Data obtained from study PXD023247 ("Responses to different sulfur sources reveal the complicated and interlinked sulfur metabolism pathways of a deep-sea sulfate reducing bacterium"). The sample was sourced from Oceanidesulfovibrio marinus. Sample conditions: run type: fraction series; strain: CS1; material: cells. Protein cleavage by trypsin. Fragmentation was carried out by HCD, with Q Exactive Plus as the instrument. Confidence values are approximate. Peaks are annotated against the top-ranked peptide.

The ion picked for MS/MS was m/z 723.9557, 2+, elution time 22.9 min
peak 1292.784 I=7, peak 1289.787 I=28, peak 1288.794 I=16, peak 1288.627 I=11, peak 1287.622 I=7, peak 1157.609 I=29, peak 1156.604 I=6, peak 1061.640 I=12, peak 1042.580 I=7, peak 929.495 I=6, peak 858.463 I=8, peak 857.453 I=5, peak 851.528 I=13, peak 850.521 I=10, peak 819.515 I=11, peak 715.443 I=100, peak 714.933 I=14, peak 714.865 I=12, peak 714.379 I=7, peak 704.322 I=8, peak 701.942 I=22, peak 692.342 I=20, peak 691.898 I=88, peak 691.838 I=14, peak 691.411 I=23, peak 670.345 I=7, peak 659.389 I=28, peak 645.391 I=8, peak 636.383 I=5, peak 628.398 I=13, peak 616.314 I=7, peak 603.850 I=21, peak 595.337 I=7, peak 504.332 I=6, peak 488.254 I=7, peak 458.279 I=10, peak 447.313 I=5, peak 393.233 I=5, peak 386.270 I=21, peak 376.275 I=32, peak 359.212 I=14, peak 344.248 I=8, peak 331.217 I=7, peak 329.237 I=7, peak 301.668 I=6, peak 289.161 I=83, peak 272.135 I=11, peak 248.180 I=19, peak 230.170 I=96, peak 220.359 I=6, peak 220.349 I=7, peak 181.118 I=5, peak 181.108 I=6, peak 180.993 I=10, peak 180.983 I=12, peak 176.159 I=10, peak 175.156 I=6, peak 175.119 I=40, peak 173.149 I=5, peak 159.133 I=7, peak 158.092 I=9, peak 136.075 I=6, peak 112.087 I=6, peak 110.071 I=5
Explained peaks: R-NH3 immonium at 112.087; intact tag at 230.170; y1 at 376.275; b1 at 386.270; y2 at 504.332; b3 at 628.398; precursor-NH3^2 at 715.443; y5 at 819.515; y7 at 1061.640
Match: (+229.16)-RIEITTQK(+229.16)
Assignment confidence: 0.98
Lower-ranked matches: none
Modifications: a TMT 6/10/11-plex tag on the N-terminus and a TMT 6/10/11-plex tag on K8; Mass error: -0.2 ppm; Intensity explained: 28%; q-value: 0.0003; From protein: Hsp20/alpha crystallin family protein (DQK91_13535, A0A6P1ZF78); Protein positions: 122-129; Protein's organism: Oceanidesulfovibrio marinus; Order not fixed by the main ion series: I2-E3, I4-T6